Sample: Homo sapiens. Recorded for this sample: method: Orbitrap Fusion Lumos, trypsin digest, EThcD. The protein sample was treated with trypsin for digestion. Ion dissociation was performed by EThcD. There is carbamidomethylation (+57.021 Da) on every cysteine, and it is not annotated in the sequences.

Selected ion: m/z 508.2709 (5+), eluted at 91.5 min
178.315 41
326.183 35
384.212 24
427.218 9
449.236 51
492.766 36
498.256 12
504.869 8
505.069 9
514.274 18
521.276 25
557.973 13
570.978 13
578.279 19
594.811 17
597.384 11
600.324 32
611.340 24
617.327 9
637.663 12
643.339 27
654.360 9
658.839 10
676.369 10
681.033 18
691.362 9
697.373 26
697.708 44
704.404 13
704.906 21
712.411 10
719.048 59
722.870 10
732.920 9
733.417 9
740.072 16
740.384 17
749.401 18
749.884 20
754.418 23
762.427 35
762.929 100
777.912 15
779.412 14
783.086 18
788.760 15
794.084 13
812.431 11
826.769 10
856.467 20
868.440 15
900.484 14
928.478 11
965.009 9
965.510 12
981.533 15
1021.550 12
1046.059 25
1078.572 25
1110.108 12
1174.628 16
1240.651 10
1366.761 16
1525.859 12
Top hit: SSEKELHRGFQQLLQELNQPR - very high
Chemical formula: C109H177N35O35; Precursor error: +1.4 ppm; Bond coverage: 18 of 20; Protein: Plasma serine protease inhibitor (SERPINA5, P05154); Position in protein: 102-122; Taxon: Homo sapiens; Residues whose order the peaks leave open: Q19-P20
Fragment matches:
178.315 41 ?
326.183 35 ?
384.212 24 z3
427.218 9 ?
449.236 51 c4
492.766 36 c8++
498.256 12 z4
504.869 8 prec-NH3^5
505.069 9 prec-NH3^5 isotope
514.274 18 y4
521.276 25 c9++
557.973 13 ?
570.978 13 z14+++
578.279 19 c5
594.811 17 c10++
597.384 11 ?
600.324 32 c15+++
611.340 24 z5
617.327 9 ?
637.663 12 b16+++
643.339 27 c16+++
654.360 9 z16+++
658.839 10 c11++
676.369 10 ?
681.033 18 c17+++
691.362 9 c6
697.373 26 z17+++
697.708 44 z17+++ isotope
704.404 13 ?
704.906 21 ?
712.411 10 ?
719.048 59 c18+++
722.870 10 c12++
732.920 9 ?
733.417 9 ?
740.072 16 z18+++
740.384 17 z6
749.401 18 z12++
749.884 20 ?
754.418 23 ?
762.427 35 ?
762.929 100 ?
777.912 15 z13++
779.412 14 c13++
783.086 18 z19+++
788.760 15 ?
794.084 13 c20+++
812.431 11 ?
826.769 10 ?
856.467 20 ?
868.440 15 z7
900.484 14 ?
928.478 11 ?
965.009 9 ?
965.510 12 ?
981.533 15 z8
1021.550 12 ?
1046.059 25 ?
1078.572 25 ?
1110.108 12 ?
1174.628 16 ?
1240.651 10 ?
1366.761 16 ?
1525.859 12 ?